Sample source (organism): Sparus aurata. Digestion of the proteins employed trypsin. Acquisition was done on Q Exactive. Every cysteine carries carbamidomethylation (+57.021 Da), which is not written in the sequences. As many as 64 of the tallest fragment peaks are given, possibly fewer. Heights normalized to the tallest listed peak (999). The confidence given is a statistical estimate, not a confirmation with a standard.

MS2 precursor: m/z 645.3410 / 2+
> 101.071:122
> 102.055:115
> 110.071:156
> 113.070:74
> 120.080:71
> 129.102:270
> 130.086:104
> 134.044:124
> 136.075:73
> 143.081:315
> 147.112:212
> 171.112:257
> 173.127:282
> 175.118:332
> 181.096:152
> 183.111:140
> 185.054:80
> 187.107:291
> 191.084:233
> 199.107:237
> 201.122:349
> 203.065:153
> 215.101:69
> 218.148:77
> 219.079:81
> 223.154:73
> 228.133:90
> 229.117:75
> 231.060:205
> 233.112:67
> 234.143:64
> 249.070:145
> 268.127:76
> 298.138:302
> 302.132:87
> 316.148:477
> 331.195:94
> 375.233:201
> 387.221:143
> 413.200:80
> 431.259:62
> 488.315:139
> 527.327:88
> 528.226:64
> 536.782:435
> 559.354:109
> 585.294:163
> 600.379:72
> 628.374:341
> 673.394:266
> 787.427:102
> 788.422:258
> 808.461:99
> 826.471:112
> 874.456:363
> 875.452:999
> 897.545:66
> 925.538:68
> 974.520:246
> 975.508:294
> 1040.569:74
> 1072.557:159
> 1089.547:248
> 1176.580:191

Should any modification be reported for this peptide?
No, none.

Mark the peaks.
175.12 is y1 +R; 375.23 is y3 +TV; 488.32 is y4 +I; 559.35 is y5 +A; 673.39 is y6 +N; 788.42 is y7 +D; 875.45 is y8 +S; 974.52 is y9 +V; 1089.55 is y10 +D; 1176.58 is y11 +S; 201.12 is b2 +LS; 316.15 is b3 +D; 183.11 is b2-H2O; 298.14 is b3-H2O; 173.13 is a2; 302.13 is internal-SDV

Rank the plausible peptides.
LSDVSDNAITVR
P(correct): 99%
Another precursor seems to contribute: SMPTSGALDNVAK, charge 2, m/z 645.82; its peaks: 147.11 is y1; 218.15 is y2; 219.08 is b2; 431.26 is y4; 787.43 is y8; 874.46 is y9; 975.51 is y10; 1072.56 is y11